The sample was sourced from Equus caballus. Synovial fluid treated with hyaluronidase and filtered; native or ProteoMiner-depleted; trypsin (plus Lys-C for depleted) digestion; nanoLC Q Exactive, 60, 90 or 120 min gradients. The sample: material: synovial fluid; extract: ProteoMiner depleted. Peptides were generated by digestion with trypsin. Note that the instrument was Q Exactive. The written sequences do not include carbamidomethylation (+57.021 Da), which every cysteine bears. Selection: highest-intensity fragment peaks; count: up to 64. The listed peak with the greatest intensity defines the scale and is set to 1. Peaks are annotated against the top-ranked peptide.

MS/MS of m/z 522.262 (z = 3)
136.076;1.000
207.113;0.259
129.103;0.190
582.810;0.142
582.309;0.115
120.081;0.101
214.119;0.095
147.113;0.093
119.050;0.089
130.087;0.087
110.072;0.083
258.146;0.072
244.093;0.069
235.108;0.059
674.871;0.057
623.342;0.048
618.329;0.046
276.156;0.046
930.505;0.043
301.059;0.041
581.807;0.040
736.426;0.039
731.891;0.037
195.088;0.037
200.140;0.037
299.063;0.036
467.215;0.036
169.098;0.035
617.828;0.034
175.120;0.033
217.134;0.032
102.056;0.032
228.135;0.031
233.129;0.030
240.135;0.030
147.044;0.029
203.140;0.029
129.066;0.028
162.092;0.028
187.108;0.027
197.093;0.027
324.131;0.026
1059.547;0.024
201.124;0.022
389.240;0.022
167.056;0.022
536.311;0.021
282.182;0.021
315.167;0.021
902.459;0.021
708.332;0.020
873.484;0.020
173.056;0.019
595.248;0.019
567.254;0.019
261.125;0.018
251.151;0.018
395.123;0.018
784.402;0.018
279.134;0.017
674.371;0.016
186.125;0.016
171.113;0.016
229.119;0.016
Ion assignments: 147.113 = y1 +K; 276.156 = y2 +E; 389.240 = y3 +L; 536.311 = y4 +F; 623.342 = y5 +S; 736.426 = y6 +L; 873.484 = y7 +H; 930.505 = y8 +G; 1059.547 = y9 +E; 235.108 = b2 +YA; 129.103 = y1-H2O; 130.087 = y1-NH3; 258.146 = y2-H2O; 207.113 = a2; 129.066 = int. AG; 173.056 = int. GD; 195.088 = int. GH; 201.124 = int. LS; 229.119 = int. VE; 244.093 = int. AGD; 251.151 = int. HL; 324.131 = int. EGH; 102.056 = imm E; 110.072 = imm H; 120.081 = imm F; 136.076 = imm Y
Putative peptide: YAGDVEGHLSFLEK, 99%
Elemental formula: C71H105N17O23; Intensity explained: 64%; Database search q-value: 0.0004; Protein match: Apolipoprotein A-IV (APOA4, F6RZ27); Observed mass: 1563.764 Da; Stretches of unproven order: Y1-A2, G3-V5